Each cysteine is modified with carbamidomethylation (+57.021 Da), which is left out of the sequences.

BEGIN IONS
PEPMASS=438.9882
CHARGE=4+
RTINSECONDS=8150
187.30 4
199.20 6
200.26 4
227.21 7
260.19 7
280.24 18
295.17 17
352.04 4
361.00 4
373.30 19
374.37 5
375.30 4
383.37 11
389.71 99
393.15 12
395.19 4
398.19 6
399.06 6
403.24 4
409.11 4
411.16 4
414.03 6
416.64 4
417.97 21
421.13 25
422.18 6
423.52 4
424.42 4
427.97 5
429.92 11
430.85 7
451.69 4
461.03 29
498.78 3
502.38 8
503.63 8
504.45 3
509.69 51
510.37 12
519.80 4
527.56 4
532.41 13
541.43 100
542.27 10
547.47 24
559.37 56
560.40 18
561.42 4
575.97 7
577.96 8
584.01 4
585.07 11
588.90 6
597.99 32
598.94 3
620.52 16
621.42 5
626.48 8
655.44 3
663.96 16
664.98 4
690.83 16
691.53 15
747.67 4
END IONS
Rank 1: ILSISADIETIGEILK with a calcium ion in place of two protons (+37.947 Da); the site is not settled
Confidence: highly likely, 90%
Observed mass: 1751.924 Da
Annotation: a2 199.20 | b2 227.21 | y2 260.19 | y5++ 280.24 | y3 373.30 | y3 iso1 374.37 | y4 502.38 | b10-H2O++ 532.41 | b10++ 541.43 | y5 559.37 | y5 iso1 560.40 | y10++ 585.07 | b11++ 597.99 | y11++ 620.52 | y12++ 663.96 | b13++ 690.83

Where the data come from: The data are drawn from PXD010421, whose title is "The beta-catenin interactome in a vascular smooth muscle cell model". The sample was obtained from Rattus norvegicus. Sample details: strain: A10 (ATCC CRL-1476); material: aortic vascular smooth muscle cells; medium: high glucose DMEM with 10% fetal bovine serum; treatment: rabbit serum control pull-down; extract: immunoprecipitate eluate. Digestion protease: trypsin. Instrument: LTQ Orbitrap Elite (fragmentation by CID). Fragments were measured at unit resolution, so match them within 0.5 m/z.